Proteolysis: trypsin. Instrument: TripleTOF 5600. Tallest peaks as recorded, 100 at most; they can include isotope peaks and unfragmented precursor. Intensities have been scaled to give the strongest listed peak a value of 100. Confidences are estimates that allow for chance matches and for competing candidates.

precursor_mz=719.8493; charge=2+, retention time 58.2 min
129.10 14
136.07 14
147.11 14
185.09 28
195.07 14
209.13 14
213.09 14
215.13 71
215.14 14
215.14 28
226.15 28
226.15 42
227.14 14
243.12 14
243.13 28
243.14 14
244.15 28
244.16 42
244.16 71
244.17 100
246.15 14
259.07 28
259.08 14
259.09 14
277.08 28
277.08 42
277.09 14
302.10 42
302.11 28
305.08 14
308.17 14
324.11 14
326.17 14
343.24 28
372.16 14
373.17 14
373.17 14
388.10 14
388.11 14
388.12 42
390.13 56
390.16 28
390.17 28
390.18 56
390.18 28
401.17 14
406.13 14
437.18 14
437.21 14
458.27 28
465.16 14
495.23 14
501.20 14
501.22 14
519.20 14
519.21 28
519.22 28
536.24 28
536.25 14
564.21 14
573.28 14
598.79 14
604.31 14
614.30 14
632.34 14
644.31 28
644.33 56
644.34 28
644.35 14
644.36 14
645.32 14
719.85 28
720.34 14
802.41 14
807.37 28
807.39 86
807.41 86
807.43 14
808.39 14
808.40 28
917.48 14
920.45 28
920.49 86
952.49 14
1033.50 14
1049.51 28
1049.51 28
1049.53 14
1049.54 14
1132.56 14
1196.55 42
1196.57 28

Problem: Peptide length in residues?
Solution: The peptide has 12 residues.

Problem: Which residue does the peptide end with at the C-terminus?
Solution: Lysine [K].

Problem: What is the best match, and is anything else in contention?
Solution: IEM(+15.99)ELYADDVPK, probability 0.99

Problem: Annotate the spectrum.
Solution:
215.14 a2
226.15 y2-H2O
227.14 y2-NH3
243.13 b2
244.17 y2
326.17 b3-CH4SO
343.24 y3
372.16 b3-H2O
390.17 b3
458.27 y4
465.16 internal YADD
501.20 b4-H2O
519.21 b4
573.28 y5
644.33 y6
719.85 precursor++
720.34 precursor++ isotope
807.39 y7
808.39 y7 isotope
920.49 y8
1049.51 y9
1132.56 y10-CH4SO
1196.55 y10

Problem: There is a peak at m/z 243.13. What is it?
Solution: m/z 243.13 is b2: the first 2 residues (IE), charge 1+.

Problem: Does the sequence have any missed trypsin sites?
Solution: No missed cleavages.